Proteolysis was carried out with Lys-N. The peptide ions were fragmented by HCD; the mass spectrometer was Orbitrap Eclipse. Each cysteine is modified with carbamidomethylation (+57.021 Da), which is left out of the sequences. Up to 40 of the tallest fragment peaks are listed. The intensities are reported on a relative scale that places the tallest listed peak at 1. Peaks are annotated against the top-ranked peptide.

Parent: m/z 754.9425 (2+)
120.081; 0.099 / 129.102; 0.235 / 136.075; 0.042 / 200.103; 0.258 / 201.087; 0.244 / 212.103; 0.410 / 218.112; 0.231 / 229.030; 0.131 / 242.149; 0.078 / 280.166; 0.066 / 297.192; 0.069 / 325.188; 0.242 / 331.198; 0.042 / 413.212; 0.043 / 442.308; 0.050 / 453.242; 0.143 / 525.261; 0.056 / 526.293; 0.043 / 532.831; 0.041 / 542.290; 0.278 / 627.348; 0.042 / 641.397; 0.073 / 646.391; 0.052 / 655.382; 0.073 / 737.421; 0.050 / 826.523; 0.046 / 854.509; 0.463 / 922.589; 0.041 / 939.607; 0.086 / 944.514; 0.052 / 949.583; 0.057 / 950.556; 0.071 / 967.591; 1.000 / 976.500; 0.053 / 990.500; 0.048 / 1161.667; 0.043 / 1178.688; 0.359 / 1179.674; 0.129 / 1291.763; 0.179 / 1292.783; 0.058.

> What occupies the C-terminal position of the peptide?
Alanine, written A.

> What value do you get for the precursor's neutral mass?
First m/z − 1.00728, then × 2: 1507.870 Da.

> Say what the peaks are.
y2 218.112 | y3 331.198 | y5 542.290 | y6 655.382 | b4 442.308 | b6 641.397 | b9 854.509 | b10 967.591 | b11²⁺ 532.831 | b12 1178.688 | b13 1291.763 | b13²⁺ 646.391 | y2-H2O 200.103 | y2-NH3 201.087 | y5-NH3 525.261 | b8-H2O 737.421 | b10-H2O 949.583 | b10-NH3 950.556 | b12-NH3 1161.667 | int(PN) 212.103 | int(IQ) 242.149 | int(LPN) 325.188 | int(PNIQ) 453.242

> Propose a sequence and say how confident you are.
KVTIAQGGVLPNIQA
ID confidence: firm

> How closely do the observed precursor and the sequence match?
m/z (calc) = 754.9434; error = -1.2 ppm.

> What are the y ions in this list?
y2, y3, y5 and y6.

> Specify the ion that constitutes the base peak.
The ion b10 gives the peak at m/z 967.591; it corresponds to the first 10 residues (KVTIAQGGVL), charge 1+.